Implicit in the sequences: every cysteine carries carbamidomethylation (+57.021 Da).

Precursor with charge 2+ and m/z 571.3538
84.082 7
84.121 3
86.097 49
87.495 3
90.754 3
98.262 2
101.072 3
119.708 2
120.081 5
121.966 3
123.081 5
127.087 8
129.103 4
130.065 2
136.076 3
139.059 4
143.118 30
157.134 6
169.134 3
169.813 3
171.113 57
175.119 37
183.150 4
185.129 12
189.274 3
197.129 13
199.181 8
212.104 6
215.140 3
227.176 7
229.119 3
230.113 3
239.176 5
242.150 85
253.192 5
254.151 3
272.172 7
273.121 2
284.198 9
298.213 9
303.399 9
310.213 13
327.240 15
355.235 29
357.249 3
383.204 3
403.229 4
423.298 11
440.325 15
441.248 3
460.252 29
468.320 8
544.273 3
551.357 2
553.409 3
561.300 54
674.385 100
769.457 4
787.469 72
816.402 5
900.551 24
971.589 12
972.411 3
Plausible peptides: {"GLALLITGIDR": "99%"}
Formula: C51H92N14O15
Calculated monoisotopic mass: 1140.6867 Da
Precursor error: +5.6 ppm
Share of listed intensity explained: 81%
From protein: Proteasome subunit alpha (psmA, Q6M0L9)
Observed mass: 1140.693 Da
Order taken from the database: G1-L2, I9-D10
Labelled peaks:
175.119 y1+ +R
403.229 y3+ +ID
460.252 y4+ +G
561.300 y5+ +T
674.385 y6+ +I
787.469 y7+ +L
900.551 y8+ +L
971.589 y9+ +A
171.113 b2+ +GL
242.150 b3+ +A
355.235 b4+ +L
468.320 b5+ +L
273.121 y2-NH3+
544.273 y5-NH3+
769.457 y7-H2O+
143.118 a2+
327.240 a4+
440.325 a5+
157.134 internal-LA-CO
185.129 internal-LA
197.129 internal-IT-H2O
199.181 internal-LL-CO
215.140 internal-IT
227.176 internal-LL
229.119 internal-ID
298.213 internal-LAL
86.097 Imm-L/I

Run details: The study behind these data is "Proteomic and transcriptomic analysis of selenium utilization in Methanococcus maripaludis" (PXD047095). The sample was sourced from Methanococcus maripaludis. The study asks which genes and proteins of the methanogenic archaeon Methanococcus maripaludis respond to selenium supply. Five replicate cultures grown with selenite (culture 0) were serially passaged eight times in selenium-free medium (cultures 1 to 8), and the proteome and transcriptome of selenium-adequate and selenium-depleted cells were compared. Selenium sources and putative transporter mutants were further tested with a reporter strain. Sample details: strain: JJ (DSM 2067); genome: CP026606; material: cells; medium: McSe medium. Digestion protease: trypsin. Fragmentation was carried out by HCD, with Q Exactive as the instrument.